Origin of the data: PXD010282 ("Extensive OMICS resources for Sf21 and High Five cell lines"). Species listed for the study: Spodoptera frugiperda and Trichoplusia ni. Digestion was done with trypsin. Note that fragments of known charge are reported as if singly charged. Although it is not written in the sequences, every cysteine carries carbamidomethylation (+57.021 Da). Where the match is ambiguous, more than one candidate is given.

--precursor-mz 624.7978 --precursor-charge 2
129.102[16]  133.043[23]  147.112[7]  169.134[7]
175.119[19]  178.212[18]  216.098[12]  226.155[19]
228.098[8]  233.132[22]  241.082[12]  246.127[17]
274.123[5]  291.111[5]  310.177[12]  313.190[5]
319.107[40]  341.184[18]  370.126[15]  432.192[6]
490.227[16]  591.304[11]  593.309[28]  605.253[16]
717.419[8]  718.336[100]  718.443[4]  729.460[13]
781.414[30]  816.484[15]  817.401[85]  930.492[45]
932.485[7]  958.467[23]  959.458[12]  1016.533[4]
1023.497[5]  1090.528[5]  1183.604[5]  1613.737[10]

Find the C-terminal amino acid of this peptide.
That is arginine (R).

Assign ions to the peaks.
718.34 = y6+ | 817.40 = y7+ | 930.49 = y8+ | 319.11 = b3+ | 133.04 = immonium C(cam) | 175.12 = y1+ | 246.13 = int(CL-CO) | 605.25 = y5+ | 490.23 = y4+ | 959.46 = b9+ | 432.19 = b4+ | 291.11 = a3+ | 274.12 = int(CL) | 1090.53 = y9+

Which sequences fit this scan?
  TGCLVLDEADR | firm

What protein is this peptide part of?
ATP-dependent RNA helicase (SFRICE_008697, A0A2H1WJX6, Spodoptera frugiperda), residues 301 to 311 (shared; other genes: 2).

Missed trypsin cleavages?
Zero missed sites.